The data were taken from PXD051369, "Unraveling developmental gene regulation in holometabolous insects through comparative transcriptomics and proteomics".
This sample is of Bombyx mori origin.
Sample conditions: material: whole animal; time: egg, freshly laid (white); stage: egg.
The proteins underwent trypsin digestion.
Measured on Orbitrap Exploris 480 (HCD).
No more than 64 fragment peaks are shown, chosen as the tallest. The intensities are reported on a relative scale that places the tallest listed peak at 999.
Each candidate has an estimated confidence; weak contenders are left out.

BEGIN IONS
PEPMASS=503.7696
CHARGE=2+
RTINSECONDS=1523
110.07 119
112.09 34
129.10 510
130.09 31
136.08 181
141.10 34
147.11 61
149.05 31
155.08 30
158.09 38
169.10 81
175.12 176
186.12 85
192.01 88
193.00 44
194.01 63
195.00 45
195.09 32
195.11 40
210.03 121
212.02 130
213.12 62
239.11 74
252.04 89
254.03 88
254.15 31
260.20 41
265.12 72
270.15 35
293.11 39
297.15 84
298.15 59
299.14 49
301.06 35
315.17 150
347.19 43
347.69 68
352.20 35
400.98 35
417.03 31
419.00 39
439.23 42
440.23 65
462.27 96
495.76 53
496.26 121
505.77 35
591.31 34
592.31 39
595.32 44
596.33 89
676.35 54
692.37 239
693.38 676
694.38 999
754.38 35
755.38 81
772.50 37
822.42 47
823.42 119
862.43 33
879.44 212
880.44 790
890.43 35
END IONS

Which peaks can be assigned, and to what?
y1 +R = 175.12; y3 +YT = 439.23; y5 +GV = 595.32; y6 +P = 692.37; b2 +KG = 186.12; b3 +E = 315.17; y1-NH3 = 158.09; b2-NH3 = 169.10; b3-H2O = 297.15; Imm-R-NH3 = 112.09; Imm-Y = 136.08

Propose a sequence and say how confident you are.
KGEPGVYTR
P(correct): 0.98